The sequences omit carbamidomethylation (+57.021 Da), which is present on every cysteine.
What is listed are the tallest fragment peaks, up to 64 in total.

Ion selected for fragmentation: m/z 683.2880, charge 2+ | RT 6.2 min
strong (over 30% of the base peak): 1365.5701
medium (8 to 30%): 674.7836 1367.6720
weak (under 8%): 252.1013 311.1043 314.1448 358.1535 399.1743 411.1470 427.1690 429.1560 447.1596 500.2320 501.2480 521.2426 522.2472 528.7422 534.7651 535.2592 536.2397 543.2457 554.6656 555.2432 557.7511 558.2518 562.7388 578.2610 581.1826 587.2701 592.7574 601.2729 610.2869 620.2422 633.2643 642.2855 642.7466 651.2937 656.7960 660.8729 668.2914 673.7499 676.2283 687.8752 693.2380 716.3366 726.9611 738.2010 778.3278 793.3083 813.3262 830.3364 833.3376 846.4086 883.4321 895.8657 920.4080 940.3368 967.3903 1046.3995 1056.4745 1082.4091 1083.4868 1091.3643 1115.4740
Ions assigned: 399.1743 [b3], 429.1560 [y4-H2O], 447.1596 [y4], 528.7422 [b10(2+)], 536.2397 [b4], 557.7511 [y11(2+)], 651.2937 [p-CH4SO(2+)], 668.2914 [y7-H2O], 674.7836 [p-NH3(2+)], 830.3364 [y9], 967.3903 [y10], 1056.4745 [b10], 1365.5701 [p]
Rank 1: HNFHGSPAAHGSM[Oxidation]
Conf.: speculative
Observed mass: 1364.561 Da

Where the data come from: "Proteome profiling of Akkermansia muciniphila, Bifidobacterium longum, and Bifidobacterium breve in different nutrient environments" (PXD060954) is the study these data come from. Sample source (organism): Akkermansia muciniphila ATCC BAA-835. The study asks how glycans shape growth and protein expression of Akkermansia muciniphila, Bifidobacterium breve and Bifidobacterium longum in monoculture and pairwise co-culture. Cultures were grown anaerobically for 24 h in BHI base medium alone or with glucose + N-acetylglucosamine, mucin or arabinoxylan, with three biological replicates each, and analysed by label-free proteomics. Conditions of this sample: strain: ATCC BAA-835; treatment: monoculture; medium: BHI base medium; material: cell pellet; time: 24 h. Protease for the digest: trypsin. Measured on timsTOF Pro.